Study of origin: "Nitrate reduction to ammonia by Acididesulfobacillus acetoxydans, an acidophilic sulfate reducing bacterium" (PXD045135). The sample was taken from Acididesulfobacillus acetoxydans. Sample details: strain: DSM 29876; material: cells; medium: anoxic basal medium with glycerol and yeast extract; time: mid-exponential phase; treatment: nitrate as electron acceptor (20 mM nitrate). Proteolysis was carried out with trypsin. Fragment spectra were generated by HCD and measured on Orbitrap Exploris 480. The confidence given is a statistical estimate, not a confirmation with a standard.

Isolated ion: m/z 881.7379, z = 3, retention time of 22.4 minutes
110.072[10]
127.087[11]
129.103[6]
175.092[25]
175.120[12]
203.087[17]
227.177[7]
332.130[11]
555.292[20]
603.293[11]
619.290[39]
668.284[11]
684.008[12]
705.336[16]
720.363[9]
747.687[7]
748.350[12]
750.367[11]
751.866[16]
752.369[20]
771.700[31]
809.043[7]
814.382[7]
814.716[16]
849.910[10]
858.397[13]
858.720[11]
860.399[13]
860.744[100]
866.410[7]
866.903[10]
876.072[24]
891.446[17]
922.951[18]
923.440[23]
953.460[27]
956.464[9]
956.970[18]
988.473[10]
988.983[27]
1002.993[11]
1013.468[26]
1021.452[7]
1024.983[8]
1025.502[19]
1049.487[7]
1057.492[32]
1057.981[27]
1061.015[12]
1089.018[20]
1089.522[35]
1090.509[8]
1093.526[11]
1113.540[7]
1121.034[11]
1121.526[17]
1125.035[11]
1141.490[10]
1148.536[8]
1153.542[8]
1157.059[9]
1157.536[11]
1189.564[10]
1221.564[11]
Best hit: AMEAGAHMINDQWGLQRDPEM[+15.9949]AR (confidence 90%)
Error: +4.9 ppm
Explained intensity: 33%
Bond coverage: 9 of 22
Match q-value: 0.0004
Organism: Acididesulfobacillus acetoxydans
Order not shown by the fragments: A1-M2, G5-H7, N10-D11, Q12-D18, P19-A22
Assigned peaks: 175.120: y_1 +R | 619.290: y_5 | 751.866: y_12(2+) | 866.410: y_14(2+) +ND | 922.951: y_15(2+) +I | 988.473: y_16(2+) +M | 1121.034: y_19(2+) +GAH | 814.382: y_21(3+) +EA | 203.087: b_2 +AM | 332.130: b_3 +E | 668.284: b_7 | 1141.490: b_11 | 555.292: y_5-64 | 1113.540: y_9-18 | 956.464: y_16-64(2+) | 175.092: a_2 | 876.072: precursor-17(3+) | 110.072: Imm-H | 752.369: y_12(2+) isotope | 814.716: y_21(3+) isotope | 956.970: y_16-64(2+) isotope | 1121.526: y_19(2+) isotope